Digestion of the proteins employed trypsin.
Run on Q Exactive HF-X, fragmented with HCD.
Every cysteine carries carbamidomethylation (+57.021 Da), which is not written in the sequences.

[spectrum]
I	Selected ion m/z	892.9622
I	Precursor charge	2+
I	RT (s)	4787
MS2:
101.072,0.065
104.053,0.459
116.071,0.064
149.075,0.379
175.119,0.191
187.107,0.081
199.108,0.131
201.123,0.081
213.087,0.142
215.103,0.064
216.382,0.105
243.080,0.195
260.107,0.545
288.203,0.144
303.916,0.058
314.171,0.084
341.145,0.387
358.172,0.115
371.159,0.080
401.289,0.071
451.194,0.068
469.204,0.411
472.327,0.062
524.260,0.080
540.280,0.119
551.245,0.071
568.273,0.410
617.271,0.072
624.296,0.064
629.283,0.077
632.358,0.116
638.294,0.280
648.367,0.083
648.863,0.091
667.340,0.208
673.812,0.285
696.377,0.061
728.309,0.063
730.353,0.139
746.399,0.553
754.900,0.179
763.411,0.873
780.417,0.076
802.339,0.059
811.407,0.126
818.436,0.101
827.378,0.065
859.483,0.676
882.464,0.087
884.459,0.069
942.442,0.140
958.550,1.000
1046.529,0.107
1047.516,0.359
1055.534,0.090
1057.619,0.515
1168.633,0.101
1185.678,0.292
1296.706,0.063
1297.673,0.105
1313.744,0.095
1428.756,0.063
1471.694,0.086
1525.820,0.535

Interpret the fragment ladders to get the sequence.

The neutral mass calculated from the precursor m/z 892.9622 and charge 2+ is 1783.910 Da.

From the C-terminus, the y series, with water plus one proton (19.018) as its origin:
y1 175.119: +156.101 = R
y2 288.203: +113.084 = L/I
y3 401.289: +113.086 = L/I
y4 472.327: +71.038 = A
y5 632.358: +160.031 = C(+57.02)
y6 746.399: +114.041 = N
y7 859.483: +113.084 = L/I
y8 958.550: +99.067 = V
y9 1057.619: +99.069 = V
y10 1185.678: +128.059 = Q
y11 1313.744: +128.066 = Q
y12 1428.756: +115.012 = D
y13 1525.820: +97.064 = P
Whole peptide (MH+) minus the last y ion: 259.10 = perhaps C(+57.02) + V, or M + Q (order unknown)

b series, N-terminal residue first, counted from a proton (1.007):
b2 260.107: +259.100 = perhaps C(+57.02) + V, or M + Q (order unknown)
b 728.309: +468.202 = an open gap
b 827.378: +99.069 = V

Result: [259.100]PDQQVVLNCALLR, incomplete where a mass is shown. Read L as L or I.

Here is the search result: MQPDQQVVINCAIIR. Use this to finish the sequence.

MQ weighs 259.099, for the gap of 259.100.
Peptide mass: 1783.907 Da (calculated).

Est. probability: 99%
Fragment ions:
- Imm-Q, 101.072
- Imm-M, 104.053
- y1, 175.119
- PD internal, 213.087
- b2-NH3, 243.080
- b2, 260.107
- y2, 288.203
- QPD internal, 341.145
- y3, 401.289
- QPDQ internal, 469.204
- y4, 472.327
- PDQQV internal, 568.273
- y5, 632.358
- y11-NH3++, 648.863
- PDQQVV internal, 667.340
- b6, 728.309
- y6, 746.399
- y13-NH3++, 754.900
- y13++, 763.411
- y14-H2O++, 818.436
- b7, 827.378
- y7, 859.483
- prec-NH3++, 884.459
- y8, 958.550
- y9, 1057.619
- y10, 1185.678
- y11-NH3, 1296.706
- y11, 1313.744
- y12, 1428.756
- y13, 1525.820